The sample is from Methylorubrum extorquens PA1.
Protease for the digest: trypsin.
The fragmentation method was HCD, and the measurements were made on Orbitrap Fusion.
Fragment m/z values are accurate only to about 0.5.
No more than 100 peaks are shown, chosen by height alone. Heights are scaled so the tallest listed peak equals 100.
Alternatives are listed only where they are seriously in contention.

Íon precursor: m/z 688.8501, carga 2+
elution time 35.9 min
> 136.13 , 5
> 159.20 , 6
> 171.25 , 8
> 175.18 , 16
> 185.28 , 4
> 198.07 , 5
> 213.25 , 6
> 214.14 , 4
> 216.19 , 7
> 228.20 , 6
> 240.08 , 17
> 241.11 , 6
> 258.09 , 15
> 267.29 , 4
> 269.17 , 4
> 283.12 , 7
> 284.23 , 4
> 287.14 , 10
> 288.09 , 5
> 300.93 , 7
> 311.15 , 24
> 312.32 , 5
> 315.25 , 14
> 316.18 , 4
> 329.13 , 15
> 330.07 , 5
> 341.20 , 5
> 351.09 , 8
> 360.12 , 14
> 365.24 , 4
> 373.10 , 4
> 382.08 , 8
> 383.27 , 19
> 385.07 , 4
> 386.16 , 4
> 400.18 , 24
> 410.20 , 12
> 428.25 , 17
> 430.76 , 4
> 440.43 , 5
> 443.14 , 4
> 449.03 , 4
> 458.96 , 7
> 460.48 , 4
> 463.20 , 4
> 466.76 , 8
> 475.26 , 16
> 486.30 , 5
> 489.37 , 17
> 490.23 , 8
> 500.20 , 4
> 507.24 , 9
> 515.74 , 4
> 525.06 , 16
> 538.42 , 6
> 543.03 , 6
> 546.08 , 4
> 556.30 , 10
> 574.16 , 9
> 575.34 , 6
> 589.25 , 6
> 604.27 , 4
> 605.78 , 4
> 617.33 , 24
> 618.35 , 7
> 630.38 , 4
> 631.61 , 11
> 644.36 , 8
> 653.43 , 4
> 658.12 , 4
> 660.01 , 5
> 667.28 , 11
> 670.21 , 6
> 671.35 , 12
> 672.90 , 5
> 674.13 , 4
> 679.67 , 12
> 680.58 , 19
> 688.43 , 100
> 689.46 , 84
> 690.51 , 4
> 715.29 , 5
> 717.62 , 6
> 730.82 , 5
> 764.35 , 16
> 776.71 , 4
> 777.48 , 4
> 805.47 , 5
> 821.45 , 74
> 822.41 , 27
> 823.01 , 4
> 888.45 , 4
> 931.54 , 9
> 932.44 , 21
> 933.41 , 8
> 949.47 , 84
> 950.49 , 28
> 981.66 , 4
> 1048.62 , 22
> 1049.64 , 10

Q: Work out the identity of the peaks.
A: 171.25 (b2+), 175.18 (y1+), 240.08 (b3-H2O+), 258.09 (b3+), 311.15 (b4-H2O+), 329.13 (b4+), 360.12 (y3+), 400.18 (a5+), 410.20 (b5-H2O+), 428.25 (b5+), 475.26 (y8++), 489.37 (y4+), 490.23 (y4+ isotope), 525.06 (y9++), 556.30 (b6+), 617.33 (y5+), 618.35 (y5+ isotope), 764.35 (y6+), 821.45 (y7+), 822.41 (y7+ isotope), 888.45 (b9+), 932.44 (y8-NH3+), 933.41 (y8-NH3+ isotope), 949.47 (y8+), 950.49 (y8+ isotope), 1048.62 (y9+), 1049.64 (y9+ isotope)

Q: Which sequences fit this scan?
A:
1. LGSAVQGFQEGQR | 0.99

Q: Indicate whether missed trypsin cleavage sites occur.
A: There are none.